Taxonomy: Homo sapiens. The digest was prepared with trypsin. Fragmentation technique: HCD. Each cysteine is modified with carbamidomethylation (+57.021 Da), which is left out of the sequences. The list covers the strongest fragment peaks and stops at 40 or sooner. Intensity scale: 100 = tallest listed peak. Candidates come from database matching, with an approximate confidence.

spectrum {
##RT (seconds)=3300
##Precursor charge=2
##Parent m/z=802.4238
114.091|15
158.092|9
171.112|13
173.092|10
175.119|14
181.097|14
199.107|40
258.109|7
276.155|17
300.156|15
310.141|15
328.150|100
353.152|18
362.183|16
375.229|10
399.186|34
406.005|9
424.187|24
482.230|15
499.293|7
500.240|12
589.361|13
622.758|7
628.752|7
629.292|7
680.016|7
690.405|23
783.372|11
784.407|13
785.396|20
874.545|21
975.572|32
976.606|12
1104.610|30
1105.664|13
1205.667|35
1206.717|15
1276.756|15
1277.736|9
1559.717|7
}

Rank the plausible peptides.
[+42.0106]-VGEATETALTTLVEK
P(correct): 99%

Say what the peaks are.
a1 at 114.09, a2 at 171.11, internal AT at 173.09, b2-H2O at 181.10, b2 at 199.11, internal GEA at 258.11, y2 at 276.16, a3 at 300.16, b3-H2O at 310.14, b3 at 328.15, y3 at 375.23, b4 at 399.19, b5-H2O at 482.23, b5 at 500.24, y5 at 589.36, y6 at 690.41, y9 at 975.57, y10 at 1104.61, y11 at 1205.67

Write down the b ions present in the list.
b2, b3, b4 and b5.

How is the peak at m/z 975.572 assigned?
m/z 975.572 is identified as y9, representing the last 9 residues (TALTTLVEK), charge 1+.